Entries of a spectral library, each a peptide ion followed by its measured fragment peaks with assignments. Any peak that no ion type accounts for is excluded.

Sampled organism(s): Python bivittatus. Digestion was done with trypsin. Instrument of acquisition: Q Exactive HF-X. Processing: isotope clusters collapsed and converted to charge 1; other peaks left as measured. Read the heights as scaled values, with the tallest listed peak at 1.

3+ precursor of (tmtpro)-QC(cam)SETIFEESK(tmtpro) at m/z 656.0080
120.081:0.886 imm. F;199.071:0.092 int. SE-H2O;213.087:0.115 int. ET-H2O;217.082:0.047 int. SE;231.098:0.045 int. ET;241.082:0.074 int. EE-H2O;249.123:0.279 int. FE-CO;259.092:0.058 int. EE;
277.118:0.298 int. FE;305.214:0.210 whole tag;406.161:0.043 int. FEE;433.273:0.382 b(1);451.320:0.688 y(1);538.352:0.862 y(2);593.304:0.411 b(2);649.385:0.135 y(3)-H2O;
662.325:0.060 b(3)-H2O;667.395:0.504 y(3);680.336:0.311 b(3);778.427:0.109 y(4)-H2O;781.384:0.075 a(4);791.367:0.100 b(4)-H2O;796.438:0.279 y(4);809.379:0.497 b(4);
882.432:0.091 a(5);892.416:1.000 b(5)-H2O;910.426:0.962 b(5);943.507:0.249 y(5);995.517:0.088 a(6);1005.499:0.173 b(6)-H2O;1023.510:0.258 b(6);1170.578:0.041 b(7)
Reliability: 99%